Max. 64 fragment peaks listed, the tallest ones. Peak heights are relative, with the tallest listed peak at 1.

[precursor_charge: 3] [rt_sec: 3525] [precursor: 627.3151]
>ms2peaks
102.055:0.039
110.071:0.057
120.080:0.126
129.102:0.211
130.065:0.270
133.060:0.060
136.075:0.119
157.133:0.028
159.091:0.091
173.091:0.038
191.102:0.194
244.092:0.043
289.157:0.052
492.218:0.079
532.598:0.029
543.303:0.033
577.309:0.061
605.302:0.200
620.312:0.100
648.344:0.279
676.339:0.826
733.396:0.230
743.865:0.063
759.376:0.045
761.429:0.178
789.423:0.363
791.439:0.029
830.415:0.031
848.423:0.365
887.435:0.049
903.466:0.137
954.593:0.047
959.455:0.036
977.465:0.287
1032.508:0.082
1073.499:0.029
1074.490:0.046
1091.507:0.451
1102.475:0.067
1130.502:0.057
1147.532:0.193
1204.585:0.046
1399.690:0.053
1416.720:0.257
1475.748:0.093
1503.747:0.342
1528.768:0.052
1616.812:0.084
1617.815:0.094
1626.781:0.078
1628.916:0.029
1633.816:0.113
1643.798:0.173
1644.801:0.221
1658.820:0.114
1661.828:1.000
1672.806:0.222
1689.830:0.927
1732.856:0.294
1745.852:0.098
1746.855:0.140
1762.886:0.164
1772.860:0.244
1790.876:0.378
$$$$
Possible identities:
1. GRDYLALNEDLRSWTA (uncertain, 50%)
2. GRDYIALNEDLRSWTA (uncertain, 50%)
I/L variants: identical fragment masses.
Labelled peaks under the best match: 191.102 is y2, 620.312 is y5, 733.396 is y6, 848.423 is y7, 977.465 is y8, 1091.507 is y9, 1204.585 is y10, 492.218 is b4, 605.302 is b5, 676.339 is b6, 789.423 is b7, 903.466 is b8, 1032.508 is b9, 1147.532 is b10, 1416.720 is b12, 1503.747 is b13, 1689.830 is b14, 1790.876 is b15, 173.091 is y2-H2O, 830.415 is y7-H2O, 959.455 is y8-H2O, 1073.499 is y9-H2O, 1074.490 is y9-NH3, 1130.502 is b10-NH3, 1399.690 is b12-NH3, 743.865 is b13-NH3 2+, 1672.806 is b14-NH3, 1772.860 is b15-H2O, 887.435 is b15-NH3 2+, 577.309 is a5, 648.344 is a6, 761.429 is a7, 1475.748 is a13, 1661.828 is a14, 1762.886 is a15, 244.092 is internal-NE, 543.303 is internal-LRSW, 102.055 is Imm-E, 136.075 is Imm-Y, 159.091 is Imm-W

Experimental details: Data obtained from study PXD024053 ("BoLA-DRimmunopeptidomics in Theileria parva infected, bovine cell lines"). Source organism: Bos taurus. Undigested sample; no protease applied.